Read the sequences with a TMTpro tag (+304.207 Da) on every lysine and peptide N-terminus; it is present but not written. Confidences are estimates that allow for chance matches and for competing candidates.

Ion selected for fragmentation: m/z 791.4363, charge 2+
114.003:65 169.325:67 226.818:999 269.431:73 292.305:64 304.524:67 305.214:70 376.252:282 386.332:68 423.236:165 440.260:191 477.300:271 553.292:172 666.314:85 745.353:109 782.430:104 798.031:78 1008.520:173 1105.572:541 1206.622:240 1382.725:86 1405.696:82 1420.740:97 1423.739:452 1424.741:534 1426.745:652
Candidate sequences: {"ATPPQSGAQPPAR": "90%"}
Modifications: only the fixed ones; Monoisotopic mass: 1580.8595 Da; Mass error: -0.9 ppm; Share of listed intensity explained: 38%; Bonds covered: 4 of 12; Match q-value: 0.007; Precursor neutral mass: 1580.858 Da
Ions assigned: intact tag (305.214), b1 (376.252), y4-NH3 (423.236), y4 (440.260), b2 (477.300), y11 2+ (553.292), precursor-H2O 2+ (782.430), y10 (1008.520), y11 (1105.572), y12 (1206.622)

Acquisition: Protein cleavage by trypsin. Acquisition instrument: Orbitrap Fusion Lumos.